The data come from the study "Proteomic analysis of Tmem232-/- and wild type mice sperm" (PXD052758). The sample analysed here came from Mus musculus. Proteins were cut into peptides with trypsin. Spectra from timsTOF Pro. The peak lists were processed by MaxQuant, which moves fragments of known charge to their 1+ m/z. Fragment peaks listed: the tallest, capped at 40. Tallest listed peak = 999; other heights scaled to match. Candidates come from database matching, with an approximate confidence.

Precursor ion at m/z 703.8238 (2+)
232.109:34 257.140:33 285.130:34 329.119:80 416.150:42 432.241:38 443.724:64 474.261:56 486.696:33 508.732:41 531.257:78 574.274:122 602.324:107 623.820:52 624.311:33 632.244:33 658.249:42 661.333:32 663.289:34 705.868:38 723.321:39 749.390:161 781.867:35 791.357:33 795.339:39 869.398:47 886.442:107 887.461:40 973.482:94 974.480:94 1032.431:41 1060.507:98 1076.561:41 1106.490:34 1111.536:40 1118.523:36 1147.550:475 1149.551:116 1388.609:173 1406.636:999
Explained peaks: 474.261: y4; 602.324: y5 +Q; 749.390: y6 +F; 886.442: y7 +H; 443.724: y7^2+; 973.482: y8 +S; 1060.507: y9 +S; 1147.550: y10 +S; 574.274: y10^2+; 623.820: y11^2+ +V; 658.249: b6; 1032.431: b9 +FQV; 329.119: b3-H2O; 416.150: b4-H2O; 232.109: a2; 1406.636: p; 974.480: y8 M+1
Top hit: C(+57.02)VSSSHFQVAER
Reliability: almost certain, 99%
Modified residues: carbamidomethylation on C1
Backbone bonds with an ion: 9 of 11
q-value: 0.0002
Measured neutral mass: 1405.633 Da